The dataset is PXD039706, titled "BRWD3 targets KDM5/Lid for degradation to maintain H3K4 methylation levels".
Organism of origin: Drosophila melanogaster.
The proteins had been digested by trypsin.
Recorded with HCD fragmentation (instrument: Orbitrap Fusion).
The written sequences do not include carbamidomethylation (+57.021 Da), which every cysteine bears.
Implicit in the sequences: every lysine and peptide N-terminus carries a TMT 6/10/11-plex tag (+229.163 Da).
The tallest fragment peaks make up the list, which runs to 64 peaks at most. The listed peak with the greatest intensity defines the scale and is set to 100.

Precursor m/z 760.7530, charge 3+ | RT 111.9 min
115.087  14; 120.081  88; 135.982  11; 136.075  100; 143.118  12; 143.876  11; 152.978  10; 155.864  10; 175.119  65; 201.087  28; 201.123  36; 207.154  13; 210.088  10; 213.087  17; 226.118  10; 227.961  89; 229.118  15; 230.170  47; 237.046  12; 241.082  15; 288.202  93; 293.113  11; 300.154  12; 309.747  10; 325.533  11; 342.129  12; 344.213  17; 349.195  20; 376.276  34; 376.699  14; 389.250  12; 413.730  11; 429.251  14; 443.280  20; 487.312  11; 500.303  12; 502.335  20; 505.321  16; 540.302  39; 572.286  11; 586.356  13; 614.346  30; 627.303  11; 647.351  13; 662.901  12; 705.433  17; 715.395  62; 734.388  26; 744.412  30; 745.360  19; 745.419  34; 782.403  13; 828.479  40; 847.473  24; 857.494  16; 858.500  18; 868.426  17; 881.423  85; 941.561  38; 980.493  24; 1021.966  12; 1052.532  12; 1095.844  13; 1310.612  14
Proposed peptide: NVGNTILYETVLSIMDIR (99%)
PTMs: only the fixed ones | Elemental formula: C98[13C]4H171N24[15N]O31S | Calculated mass: 2279.2398 Da | Error: -1.2 ppm | Intensity explained: 36% | From protein: AP-1 complex subunit gamma (AP-1gamma, Q7KVR8) | Protein positions: 330-347 | Species: Drosophila melanogaster | Stretches of unproven order: Y8-V11, I14-D16
Peak assignments: [(136.075, "immonium Y"), (175.119, "y1"), (230.170, "tag ion"), (288.202, "y2"), (344.213, "b1"), (443.280, "b2"), (500.303, "b3"), (614.346, "b4"), (647.351, "y5"), (715.395, "b5"), (734.388, "y6"), (828.479, "b6"), (847.473, "y7"), (941.561, "b7")]